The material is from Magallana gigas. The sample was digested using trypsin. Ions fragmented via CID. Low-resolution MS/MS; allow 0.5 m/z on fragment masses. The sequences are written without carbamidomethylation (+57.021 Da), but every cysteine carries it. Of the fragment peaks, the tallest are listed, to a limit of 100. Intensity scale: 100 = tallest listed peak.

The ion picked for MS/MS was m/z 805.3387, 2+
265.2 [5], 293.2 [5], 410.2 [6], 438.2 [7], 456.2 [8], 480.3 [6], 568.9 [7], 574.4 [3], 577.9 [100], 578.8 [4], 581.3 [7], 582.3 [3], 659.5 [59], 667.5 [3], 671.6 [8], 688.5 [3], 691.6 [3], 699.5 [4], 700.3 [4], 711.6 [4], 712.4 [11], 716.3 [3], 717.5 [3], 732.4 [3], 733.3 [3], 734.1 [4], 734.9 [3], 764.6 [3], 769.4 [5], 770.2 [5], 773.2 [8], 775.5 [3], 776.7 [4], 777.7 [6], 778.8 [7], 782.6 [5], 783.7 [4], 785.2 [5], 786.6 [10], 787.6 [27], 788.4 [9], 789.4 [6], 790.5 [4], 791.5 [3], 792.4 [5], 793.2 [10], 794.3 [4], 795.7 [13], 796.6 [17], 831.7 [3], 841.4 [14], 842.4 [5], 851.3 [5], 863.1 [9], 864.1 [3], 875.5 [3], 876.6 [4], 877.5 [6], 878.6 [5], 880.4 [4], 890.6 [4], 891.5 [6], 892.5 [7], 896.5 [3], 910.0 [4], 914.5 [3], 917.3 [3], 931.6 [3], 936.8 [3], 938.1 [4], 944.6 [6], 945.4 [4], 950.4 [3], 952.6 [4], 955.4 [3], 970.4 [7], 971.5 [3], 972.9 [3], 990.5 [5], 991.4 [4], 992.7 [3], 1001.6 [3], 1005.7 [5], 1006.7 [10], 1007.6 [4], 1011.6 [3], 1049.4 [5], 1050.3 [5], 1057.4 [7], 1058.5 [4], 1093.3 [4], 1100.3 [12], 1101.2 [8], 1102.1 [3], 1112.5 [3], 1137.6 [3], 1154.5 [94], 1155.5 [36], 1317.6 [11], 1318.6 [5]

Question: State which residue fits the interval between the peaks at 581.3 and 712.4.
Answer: Observed 131.1, residue mass 131.0, matched to methionine (M).

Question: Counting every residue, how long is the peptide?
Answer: The peptide has 13 residues.

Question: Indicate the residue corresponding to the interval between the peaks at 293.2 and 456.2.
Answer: A gap of 163.0 fits tyrosine (Y), residue mass 163.1.

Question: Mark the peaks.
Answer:
y4: 480.3
y5: 581.3
y6: 712.4
y7: 841.4
y8: 970.4
y9: 1057.4
y10: 1154.5
y10 2+: 577.9
y11: 1317.6
y11 2+: 659.5
b2: 293.2
b3: 456.2
b6: 769.4
b3-H2O: 438.2
b7-H2O: 880.4
b9-H2O: 1112.5
a2: 265.2
parent-H2O 2+: 796.6
y5 isotope: 582.3
y7 isotope: 842.4
y8 isotope: 971.5
y9 isotope: 1058.5
y10 isotope: 1155.5
y11 isotope: 1318.6

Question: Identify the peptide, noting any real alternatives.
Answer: EYYPSEEMTGFEK (confidence 99%)

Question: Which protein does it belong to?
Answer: Large ribosomal subunit protein uL22m (A0A8W8LEZ6), residues 195 to 207 (shared; other genes: 1).